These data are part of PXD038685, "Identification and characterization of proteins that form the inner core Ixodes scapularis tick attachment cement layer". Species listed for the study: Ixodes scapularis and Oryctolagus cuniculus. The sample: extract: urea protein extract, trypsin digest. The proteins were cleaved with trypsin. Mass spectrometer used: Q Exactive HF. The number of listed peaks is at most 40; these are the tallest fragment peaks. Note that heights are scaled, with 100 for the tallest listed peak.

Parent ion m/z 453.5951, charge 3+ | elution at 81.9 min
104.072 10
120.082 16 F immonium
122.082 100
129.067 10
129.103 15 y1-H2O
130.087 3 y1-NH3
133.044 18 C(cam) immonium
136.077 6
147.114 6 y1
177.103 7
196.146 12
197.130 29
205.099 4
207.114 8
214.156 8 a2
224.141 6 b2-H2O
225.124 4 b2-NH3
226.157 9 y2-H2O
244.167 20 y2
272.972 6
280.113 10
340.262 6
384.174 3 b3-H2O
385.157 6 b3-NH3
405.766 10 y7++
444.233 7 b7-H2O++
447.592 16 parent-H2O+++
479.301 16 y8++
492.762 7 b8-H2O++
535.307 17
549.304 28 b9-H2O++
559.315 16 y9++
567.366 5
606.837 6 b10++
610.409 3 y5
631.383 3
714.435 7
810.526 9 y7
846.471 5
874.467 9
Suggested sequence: QIC(+57.02)FSIRPLPK
Chance of being right: 0.99
Modified residues: carbamidomethylation on C3; Chemical formula: C62H103N17O15S; Monoisotopic mass: 1357.7540 Da; Precursor error: +6.9 ppm; Explained intensity: 48%; Bonds covered: 6 of 10; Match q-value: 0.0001; Order taken from the database: Q1-I2, S5-I6, R7-L9